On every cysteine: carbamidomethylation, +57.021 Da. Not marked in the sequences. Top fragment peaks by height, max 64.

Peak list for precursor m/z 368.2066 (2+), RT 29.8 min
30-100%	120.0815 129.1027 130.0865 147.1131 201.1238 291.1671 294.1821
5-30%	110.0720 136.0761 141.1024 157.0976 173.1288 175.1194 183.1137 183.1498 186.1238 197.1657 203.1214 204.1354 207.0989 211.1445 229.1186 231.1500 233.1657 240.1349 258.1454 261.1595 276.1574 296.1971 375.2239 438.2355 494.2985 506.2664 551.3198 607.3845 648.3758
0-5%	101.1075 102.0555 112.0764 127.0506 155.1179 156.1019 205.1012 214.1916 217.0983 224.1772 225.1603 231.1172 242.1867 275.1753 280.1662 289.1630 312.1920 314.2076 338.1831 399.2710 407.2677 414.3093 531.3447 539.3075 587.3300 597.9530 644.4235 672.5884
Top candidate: SPLFSGK (confidence 99%)
Molecular formula: C34H54N8O10
Mass error: +3.2 ppm
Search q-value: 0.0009
Neutral mass: 734.399 Da
Residues whose order the peaks leave open: none
Fragment annotation: y_1 147.1131, y_2 204.1354, y_3 291.1671, y_4 438.2355, y_5 551.3198, y_6 648.3758, y_1-H2O 129.1027, y_1-NH3 130.0865, y_2-H2O 186.1238, b_3-H2O 280.1662, a_2 157.0976, immonium K 101.1075, immonium F 120.0815

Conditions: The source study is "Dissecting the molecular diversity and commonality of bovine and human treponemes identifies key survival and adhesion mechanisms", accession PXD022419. Sample conditions: material: cell pellet. Protease: trypsin. The instrument in this experiment was Q Exactive.